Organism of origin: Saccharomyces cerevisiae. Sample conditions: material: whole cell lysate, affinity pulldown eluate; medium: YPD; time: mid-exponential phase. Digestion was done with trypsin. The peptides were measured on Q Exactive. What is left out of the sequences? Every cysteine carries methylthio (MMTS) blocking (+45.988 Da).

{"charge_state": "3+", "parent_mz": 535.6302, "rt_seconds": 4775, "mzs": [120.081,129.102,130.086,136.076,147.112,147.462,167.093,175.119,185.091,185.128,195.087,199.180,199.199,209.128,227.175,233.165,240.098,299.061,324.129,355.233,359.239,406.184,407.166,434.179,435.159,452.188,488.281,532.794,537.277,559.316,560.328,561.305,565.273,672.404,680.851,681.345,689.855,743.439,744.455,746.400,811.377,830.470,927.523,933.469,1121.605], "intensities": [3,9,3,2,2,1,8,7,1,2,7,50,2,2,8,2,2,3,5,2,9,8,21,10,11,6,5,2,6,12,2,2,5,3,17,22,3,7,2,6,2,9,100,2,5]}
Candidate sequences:
#1 IIQEGHPSALAEAIR, probability 99%
PTMs: none; Theoretical neutral mass: 1603.8682 Da; Matched intensity: 76%; Backbone bonds with an ion: 13 of 14; Organism: Saccharomyces cerevisiae; Residues the ladder does not order: A13-I14
Ions assigned:
internal GH-CO	167.093
y1+	175.119
internal PS	185.091
internal AL	185.128
internal GH	195.087
a2+	199.180
b2+	227.175
internal EGH	324.129
b3+	355.233
y3+	359.239
internal QEGH	452.188
y4+	488.281
y10++	532.794
y5+	559.316
y11++	561.305
y6+	672.404
y13-H2O++	680.851
y13-NH3++	681.345
y13++	689.855
y7+	743.439
y14++	746.400
y8+	830.470
y9+	927.523
b9+	933.469
y11+	1121.605